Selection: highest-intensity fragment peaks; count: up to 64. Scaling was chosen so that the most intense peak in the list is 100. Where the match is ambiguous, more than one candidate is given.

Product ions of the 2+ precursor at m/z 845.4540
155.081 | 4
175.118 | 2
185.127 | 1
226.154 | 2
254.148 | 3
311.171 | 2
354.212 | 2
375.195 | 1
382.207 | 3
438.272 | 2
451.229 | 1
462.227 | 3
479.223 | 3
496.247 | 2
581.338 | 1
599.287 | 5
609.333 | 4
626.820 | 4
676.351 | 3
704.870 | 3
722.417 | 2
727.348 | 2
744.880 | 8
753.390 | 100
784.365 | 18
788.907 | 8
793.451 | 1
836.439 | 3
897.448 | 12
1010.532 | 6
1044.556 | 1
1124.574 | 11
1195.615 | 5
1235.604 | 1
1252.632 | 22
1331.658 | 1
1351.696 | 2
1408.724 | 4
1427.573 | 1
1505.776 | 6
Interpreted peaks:
mz,ion
175.118,y1
375.195,y3
462.227,y4
599.287,y5
727.348,y6
784.365,y7
897.448,y8
1010.532,y9
1124.574,y10
1195.615,y11
1252.632,y12
626.820,y12++
1351.696,y13
676.351,y13++
1408.724,y14
704.870,y14++
1505.776,y15
753.390,y15++
788.907,y16++
185.127,b2
438.272,b5
793.451,b9
1235.604,y12-NH3
744.880,y15-NH3++
836.439,prec-H2O++
155.081,int PG
254.148,int PGV
311.171,int PGVG
382.207,int PGVGA
496.247,int PGVGAN
Putative IDs:
1) IAPGVGANLLGQHSAER, probability 99%
Molecular formula: C72H120N24O23; Mass error: -1.4 ppm; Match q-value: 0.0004; Residues whose order the peaks leave open: A15-E16

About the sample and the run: The sample was taken from Arabidopsis thaliana. Digested with trypsin.